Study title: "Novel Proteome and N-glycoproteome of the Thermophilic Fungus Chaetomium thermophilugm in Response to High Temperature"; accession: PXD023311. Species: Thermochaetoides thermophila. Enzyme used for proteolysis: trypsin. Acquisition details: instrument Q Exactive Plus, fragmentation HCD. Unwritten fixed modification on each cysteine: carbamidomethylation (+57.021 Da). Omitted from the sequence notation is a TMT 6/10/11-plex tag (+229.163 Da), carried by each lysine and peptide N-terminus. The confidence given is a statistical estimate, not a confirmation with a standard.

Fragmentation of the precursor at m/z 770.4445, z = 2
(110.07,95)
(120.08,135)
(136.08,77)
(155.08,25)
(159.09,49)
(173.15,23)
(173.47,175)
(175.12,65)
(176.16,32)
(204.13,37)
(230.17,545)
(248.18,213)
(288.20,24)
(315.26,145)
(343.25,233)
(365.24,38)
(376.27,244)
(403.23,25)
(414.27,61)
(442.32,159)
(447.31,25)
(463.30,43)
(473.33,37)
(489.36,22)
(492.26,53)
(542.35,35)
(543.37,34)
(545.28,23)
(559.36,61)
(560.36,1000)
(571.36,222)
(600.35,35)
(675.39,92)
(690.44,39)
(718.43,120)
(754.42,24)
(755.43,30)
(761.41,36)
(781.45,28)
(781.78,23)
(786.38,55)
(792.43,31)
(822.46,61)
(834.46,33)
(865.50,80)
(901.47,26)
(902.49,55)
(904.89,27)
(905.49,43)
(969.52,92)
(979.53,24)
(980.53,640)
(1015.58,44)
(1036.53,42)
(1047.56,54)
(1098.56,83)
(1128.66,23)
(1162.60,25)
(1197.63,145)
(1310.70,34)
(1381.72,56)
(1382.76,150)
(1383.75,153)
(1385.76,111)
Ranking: {"IVEFFDPSK": 0.99}
Mods: only the fixed ones
Calculated mass: 1538.8750 Da
Precursor error: -0.4 ppm
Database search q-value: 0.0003
From protein: Ribosomal protein (CTHT_0034790, G0S6G0)
Residues: 145-153
Taxon: Chaetomium thermophilum
Precursor neutral mass: 1538.874 Da
Residues the ladder does not order: none
Identified fragments:
120.08  F immonium
230.17  tag ion
315.26  a1
343.25  b1
376.27  y1
442.32  b2
463.30  y2
542.35  y3-H2O
543.37  a3
560.36  y3
571.36  b3
675.39  y4
690.44  a4
718.43  b4
822.46  y5
865.50  b5
969.52  y6
980.53  b6
1098.56  y7
1197.63  y8